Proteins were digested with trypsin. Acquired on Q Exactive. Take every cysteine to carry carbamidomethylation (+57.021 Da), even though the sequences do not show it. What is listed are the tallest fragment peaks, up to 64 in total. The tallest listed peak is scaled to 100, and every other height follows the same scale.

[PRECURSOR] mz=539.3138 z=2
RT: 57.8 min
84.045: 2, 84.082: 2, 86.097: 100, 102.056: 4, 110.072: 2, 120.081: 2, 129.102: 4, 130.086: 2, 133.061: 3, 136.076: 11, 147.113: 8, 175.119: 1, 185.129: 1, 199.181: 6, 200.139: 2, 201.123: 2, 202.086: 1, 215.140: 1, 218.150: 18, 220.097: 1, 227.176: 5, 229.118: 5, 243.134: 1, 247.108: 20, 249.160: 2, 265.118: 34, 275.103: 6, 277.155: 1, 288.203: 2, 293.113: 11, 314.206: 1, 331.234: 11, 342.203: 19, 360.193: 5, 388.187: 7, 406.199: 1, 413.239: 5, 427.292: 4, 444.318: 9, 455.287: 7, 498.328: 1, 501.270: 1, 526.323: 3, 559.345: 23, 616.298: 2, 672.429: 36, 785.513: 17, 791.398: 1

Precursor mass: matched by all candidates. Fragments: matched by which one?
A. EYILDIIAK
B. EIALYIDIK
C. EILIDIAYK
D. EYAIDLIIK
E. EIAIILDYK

Option A: EYILDIIAK. b and y ions matched in the spectrum: 9 for A, 2 for B, 2 for C, 3 for D and 2 for E.

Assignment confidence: firm
Peak identities:
84.05,imm. E-H2O
84.08,imm. K-NH3
86.10,imm. L/I
102.06,a1
129.10,y1-H2O
130.09,y1-NH3
136.08,imm. Y
147.11,y1
185.13,IA internal
199.18,IL-CO internal
200.14,y2-H2O
201.12,y2-NH3
218.15,y2
227.18,IL internal
229.12,LD internal
249.16,YI-CO internal
265.12,a2
275.10,b2-H2O
277.16,YI internal
293.11,b2
314.21,y3-NH3
331.23,y3
342.20,ILD internal
388.19,b3-H2O
406.20,b3
413.24,DIIA internal
427.29,y4-NH3
444.32,y4
455.29,ILDI internal
501.27,b4-H2O
559.35,y5
616.30,b5-H2O
672.43,y6
785.51,y7